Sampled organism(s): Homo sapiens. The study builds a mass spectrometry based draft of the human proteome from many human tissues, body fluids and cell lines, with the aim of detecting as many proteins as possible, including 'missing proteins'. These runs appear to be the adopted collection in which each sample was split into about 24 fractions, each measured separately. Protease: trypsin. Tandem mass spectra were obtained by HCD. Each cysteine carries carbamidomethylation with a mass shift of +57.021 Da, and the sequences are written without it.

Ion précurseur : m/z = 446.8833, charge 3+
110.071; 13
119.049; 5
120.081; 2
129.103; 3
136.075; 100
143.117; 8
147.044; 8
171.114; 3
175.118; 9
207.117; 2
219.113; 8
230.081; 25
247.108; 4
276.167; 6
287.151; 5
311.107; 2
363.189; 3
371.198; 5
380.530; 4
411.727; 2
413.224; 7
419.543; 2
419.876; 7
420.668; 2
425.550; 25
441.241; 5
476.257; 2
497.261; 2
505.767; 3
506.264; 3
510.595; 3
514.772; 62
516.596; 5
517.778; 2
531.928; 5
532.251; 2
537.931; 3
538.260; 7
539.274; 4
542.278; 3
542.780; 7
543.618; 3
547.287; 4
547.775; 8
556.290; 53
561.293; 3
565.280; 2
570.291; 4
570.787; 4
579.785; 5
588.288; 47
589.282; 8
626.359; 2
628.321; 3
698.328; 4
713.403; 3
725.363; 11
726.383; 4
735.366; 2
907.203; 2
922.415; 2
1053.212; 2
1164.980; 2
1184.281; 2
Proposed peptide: YM(ox)FRPSQHTR [secure]
Monoisotopic mass: 1337.6299 Da
Error: -1.4 ppm
Matched intensity: 66%
Protein: Inhibin alpha chain (INHA, P05111)
Organism: Homo sapiens
Order not shown by the fragments: S6-Q7
Assigned peaks:
110.071	immonium H
120.081	immonium F
136.075	immonium Y
175.118	y1+
207.117	y3++
247.108	b2-CH4SO+
276.167	y2+
311.107	b2+
363.189	y6++
413.224	y3+
425.550	parent-CH4SO+++
441.241	y7++
505.767	y8-H2O++
506.264	y8-NH3++
514.772	y8++
532.251	b8++
556.290	y9-CH4SO++
579.785	y9-NH3++
588.288	y9++
628.321	y5+
725.363	y6+